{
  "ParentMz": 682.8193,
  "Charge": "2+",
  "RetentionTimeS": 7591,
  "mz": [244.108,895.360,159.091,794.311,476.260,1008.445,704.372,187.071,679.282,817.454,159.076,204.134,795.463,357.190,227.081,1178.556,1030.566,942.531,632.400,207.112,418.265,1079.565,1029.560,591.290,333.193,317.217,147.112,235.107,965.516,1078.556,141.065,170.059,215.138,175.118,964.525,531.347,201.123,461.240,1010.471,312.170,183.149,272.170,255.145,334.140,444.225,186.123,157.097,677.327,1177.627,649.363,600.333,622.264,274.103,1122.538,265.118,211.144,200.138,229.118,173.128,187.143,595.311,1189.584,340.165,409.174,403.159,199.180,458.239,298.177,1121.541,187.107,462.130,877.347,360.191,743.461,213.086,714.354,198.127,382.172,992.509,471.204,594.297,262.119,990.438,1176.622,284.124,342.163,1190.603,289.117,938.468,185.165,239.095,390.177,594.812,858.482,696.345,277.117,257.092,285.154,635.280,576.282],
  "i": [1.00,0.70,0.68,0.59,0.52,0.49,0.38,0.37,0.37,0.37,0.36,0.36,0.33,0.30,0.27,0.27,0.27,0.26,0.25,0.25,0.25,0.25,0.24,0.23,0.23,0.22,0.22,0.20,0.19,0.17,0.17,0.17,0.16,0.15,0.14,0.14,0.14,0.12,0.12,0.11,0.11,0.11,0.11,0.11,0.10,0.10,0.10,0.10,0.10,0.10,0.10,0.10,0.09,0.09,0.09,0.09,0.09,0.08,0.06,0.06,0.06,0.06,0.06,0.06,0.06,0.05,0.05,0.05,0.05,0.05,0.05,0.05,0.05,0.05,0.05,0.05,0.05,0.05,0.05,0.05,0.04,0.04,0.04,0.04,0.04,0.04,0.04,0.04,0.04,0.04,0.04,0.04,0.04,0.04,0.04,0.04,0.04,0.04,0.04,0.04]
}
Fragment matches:
- y1 +K, 147.112
- y2 +W, 333.193
- y4 +C(cam)E, 622.264
- y5 +G, 679.282
- y6 +N(deam), 794.311
- y7 +T, 895.360
- y8 +L, 1008.445
- y10 +GI, 1178.556
- b2 +WG, 244.108
- b3 +I, 357.190
- y3-H2O, 444.225
- y7-H2O, 877.347
- y8-H2O, 990.438
- internal-TN(deam)G, 274.103
- internal-N(deam)GC(cam)E, 462.130
- immonium W, 159.091
Possible peptides:
- WGILTN(deam)GC(cam)EWK [99%]
Modifications: deamidation on N6 and carbamidomethylation on C8
Elemental formula: C62H89N15O18S
Calculated mass: 1363.6231 Da
Precursor error: +0.7 ppm
Share of listed intensity explained: 34%
Cleavages seen: 9 of 10
Source protein: Restriction endonuclease type I HsdR N-terminal domain-containing protein (Bd2673, Q6MJU5)
Species: Bdellovibrio bacteriovorus
Observed mass: 1363.624 Da

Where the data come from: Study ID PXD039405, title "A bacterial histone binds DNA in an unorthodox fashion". The sample: organism: Bdellovibrio bacteriovorus; material: cells; extract: whole cell extract; method: Q Exactive, HCD, 120 min gradient. The peptides come from proteins digested with trypsin. Dissociation method: HCD.